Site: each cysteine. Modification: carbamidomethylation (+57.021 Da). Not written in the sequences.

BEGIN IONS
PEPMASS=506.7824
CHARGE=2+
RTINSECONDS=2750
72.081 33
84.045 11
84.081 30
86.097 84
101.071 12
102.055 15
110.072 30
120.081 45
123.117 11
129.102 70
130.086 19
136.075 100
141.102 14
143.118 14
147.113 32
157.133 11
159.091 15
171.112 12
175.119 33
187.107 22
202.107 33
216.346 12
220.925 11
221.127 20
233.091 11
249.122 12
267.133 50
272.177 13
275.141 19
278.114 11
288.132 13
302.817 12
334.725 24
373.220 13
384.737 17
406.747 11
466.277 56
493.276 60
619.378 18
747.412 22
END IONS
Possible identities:
  FTGLQPPPR (very strong)
Modified residues: none
Intensity explained: 31%
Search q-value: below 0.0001
Source protein: [F-actin]-monooxygenase MICAL1 (Mical1, Q8VDP3)
Taxon: Mus musculus
Precursor neutral mass: 1011.550 Da
Residues the ladder does not order: F1-T2, G3-Q5
Identified fragments: y1 (175.119), y2 (272.177), y4 (466.277), b2 (249.122), y7-NH3 (747.412), b3-H2O (288.132), a2 (221.127), imm Q-NH3 (84.045), imm L/I (86.097), imm Q (101.071), imm F (120.081)

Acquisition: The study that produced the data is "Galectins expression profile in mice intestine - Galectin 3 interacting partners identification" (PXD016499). The sample derives from Mus musculus. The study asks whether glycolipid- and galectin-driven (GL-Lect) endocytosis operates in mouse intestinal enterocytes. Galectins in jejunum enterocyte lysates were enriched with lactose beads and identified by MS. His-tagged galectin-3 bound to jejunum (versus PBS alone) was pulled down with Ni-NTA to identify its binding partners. Recorded for this sample: strain: C57BL/6; material: jejunum enterocytes. Digested with trypsin. The experiment used HCD for fragmentation.